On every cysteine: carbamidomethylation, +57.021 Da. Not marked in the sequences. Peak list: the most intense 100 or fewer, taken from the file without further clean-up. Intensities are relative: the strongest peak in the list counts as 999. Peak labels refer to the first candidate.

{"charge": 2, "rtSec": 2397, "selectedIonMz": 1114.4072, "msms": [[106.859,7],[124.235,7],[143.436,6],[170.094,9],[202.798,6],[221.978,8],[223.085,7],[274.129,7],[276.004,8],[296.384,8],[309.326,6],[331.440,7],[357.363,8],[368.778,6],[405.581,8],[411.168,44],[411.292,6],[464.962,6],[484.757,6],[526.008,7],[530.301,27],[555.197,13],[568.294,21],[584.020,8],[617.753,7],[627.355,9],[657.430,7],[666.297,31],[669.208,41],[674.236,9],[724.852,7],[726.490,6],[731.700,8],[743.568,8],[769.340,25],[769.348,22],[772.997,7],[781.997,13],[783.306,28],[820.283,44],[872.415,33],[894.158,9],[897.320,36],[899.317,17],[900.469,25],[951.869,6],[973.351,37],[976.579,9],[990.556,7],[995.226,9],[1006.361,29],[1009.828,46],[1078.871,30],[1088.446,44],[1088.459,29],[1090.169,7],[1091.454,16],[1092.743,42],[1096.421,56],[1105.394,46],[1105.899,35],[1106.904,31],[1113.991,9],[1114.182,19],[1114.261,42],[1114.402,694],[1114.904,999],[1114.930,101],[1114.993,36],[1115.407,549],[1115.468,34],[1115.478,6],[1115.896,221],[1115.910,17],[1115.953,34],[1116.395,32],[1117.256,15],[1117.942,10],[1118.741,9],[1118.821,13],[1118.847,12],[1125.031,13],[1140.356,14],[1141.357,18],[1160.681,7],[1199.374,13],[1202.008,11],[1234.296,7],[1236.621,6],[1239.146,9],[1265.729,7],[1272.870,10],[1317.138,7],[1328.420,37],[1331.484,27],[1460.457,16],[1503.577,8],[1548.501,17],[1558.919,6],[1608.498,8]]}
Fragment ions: 769.348 (y7), 1088.446 (y10), 1331.484 (y11), 669.208 (b6), 897.320 (b8), 1140.356 (b9), 1328.420 (b11), 1105.394 (precursor-H2O^2+), 1114.402 (precursor^2+), 1105.899 (precursor-H2O^2+ iso1), 1114.904 (precursor^2+ iso1), 1115.407 (precursor^2+ iso2), 1141.357 (b9 iso1)
Leading candidate: SMGYDDLDY[+79.9663]GMMSDYGTAR, 90%
Mods: phosphorylation on Y9 | Elemental formula: C89H131N22O37PS3 | Backbone bonds with an ion: 5 of 18 | Protein: Catenin delta-1 (CTNND1, O60716) | Location: 288-306 | Order not fixed by the main ion series: S1-D6, L7-D8, G10-M11, S13-R19

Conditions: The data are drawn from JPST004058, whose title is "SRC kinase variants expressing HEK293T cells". Material from Homo sapiens was analysed. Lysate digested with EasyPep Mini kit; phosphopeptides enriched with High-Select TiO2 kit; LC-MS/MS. Conditions of this sample: strain: HEK293T; material: cell lysate; extract: TiO2 phosphopeptide enrichment. For digestion, trypsin was used.